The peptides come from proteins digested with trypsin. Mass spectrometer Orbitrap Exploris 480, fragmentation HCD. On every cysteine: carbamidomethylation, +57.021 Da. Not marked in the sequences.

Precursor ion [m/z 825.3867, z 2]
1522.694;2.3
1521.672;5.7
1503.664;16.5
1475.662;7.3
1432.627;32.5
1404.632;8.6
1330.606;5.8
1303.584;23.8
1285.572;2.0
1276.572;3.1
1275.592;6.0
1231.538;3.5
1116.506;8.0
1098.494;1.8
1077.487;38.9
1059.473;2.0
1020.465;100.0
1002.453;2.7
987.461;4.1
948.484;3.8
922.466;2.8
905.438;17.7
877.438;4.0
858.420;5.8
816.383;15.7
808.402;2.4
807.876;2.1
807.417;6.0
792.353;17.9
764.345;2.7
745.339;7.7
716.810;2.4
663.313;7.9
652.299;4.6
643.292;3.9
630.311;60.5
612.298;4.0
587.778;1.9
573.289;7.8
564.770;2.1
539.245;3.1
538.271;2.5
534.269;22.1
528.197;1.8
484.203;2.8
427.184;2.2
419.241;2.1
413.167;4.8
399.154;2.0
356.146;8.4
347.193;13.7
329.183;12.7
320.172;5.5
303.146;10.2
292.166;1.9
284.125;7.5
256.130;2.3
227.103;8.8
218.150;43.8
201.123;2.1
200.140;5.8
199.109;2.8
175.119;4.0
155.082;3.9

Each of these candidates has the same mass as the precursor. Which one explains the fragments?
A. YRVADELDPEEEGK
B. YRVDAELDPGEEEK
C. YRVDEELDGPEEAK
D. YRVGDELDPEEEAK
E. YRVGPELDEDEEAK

(C)
Ion matches (b and y): 5 for A, 7 for B, 25 for C, 13 for D and 12 for E.

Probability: 99%
Fragment matches: 218.15: y2; 347.19: y3; 573.29: y5; 630.31: y6; 745.34: y7; 858.42: y8; 987.46: y9; 1116.51: y10; 1231.54: y11; 1330.61: y12; 320.17: b2; 419.24: b3; 534.27: b4; 663.31: b5; 792.35: b6; 905.44: b7; 1020.47: b8; 1077.49: b9; 539.25: b9^2; 587.78: b10^2; 1303.58: b11; 652.30: b11^2; 1432.63: b12; 716.81: b12^2; 1503.66: b13; 200.14: y2-H2O; 201.12: y2-NH3; 329.18: y3-H2O; 612.30: y6-H2O; 1098.49: y10-H2O; 303.15: b2-NH3; 1002.45: b8-H2O; 1059.47: b9-H2O; 1285.57: b11-H2O; 643.29: b11-H2O^2; 877.44: a7; 1275.59: a11; 1404.63: a12; 1475.66: a13; 816.38: precursor-H2O^2; 155.08: int GP; 199.11: int PE-CO; 227.10: int PE; 284.13: int GPE; 356.15: int PEE; 399.15: int DGPE; 413.17: int GPEE; 427.18: int PEEA